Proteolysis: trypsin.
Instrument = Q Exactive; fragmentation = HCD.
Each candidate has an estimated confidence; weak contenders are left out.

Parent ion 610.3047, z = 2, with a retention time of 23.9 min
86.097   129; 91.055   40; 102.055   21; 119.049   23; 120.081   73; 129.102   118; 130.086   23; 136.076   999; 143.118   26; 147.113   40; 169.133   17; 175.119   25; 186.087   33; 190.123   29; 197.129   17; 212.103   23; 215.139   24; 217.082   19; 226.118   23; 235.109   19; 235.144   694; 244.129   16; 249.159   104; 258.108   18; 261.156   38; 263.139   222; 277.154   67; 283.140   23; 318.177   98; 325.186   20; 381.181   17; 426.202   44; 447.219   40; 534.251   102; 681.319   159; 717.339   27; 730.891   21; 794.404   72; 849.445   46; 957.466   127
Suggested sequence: YVYLFSEGNK
Probability correct: 99%
Formula: C58H82N12O17
Calculated monoisotopic mass: 1218.5921 Da
Mass error: +2.3 ppm
Bonds covered: 8 of 9
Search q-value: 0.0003
Measured neutral mass: 1218.595 Da
Order not fixed by the main ion series: Y1-V2
Ion assignments:
ion	m/z
immonium L/I	86.097
immonium E	102.055
immonium F	120.081
y1-H2O	129.102
y1-NH3	130.086
immonium Y	136.076
y1	147.113
SE internal	217.082
FS internal	235.109
a2	235.144
y2-NH3	244.129
YL-CO internal	249.159
y2	261.156
b2	263.139
YL internal	277.154
y3	318.177
b3	426.202
y4	447.219
y5	534.251
y6	681.319
y7	794.404
y8	957.466